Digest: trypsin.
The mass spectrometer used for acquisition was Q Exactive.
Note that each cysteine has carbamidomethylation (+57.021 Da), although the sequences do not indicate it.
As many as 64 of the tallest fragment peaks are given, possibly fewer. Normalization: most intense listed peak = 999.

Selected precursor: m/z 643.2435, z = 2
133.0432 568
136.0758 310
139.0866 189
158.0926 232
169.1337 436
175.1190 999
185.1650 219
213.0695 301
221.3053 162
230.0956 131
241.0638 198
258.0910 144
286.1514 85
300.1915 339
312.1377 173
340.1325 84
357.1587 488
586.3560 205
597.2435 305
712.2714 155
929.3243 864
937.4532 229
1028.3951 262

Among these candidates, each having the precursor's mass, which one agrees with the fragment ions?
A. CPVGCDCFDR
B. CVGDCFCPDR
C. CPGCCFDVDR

A
b and y ions matched: 7 for A, 1 for B and 3 for C.

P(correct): 0.99
Assigned peaks: 175.1190 y1, 929.3243 y7, 133.0432 a1, 357.1587 b3, 597.2435 y4, 1028.3951 y8, 158.0926 y1-17, 712.2714 y5, 258.0910 b2, 230.0956 a2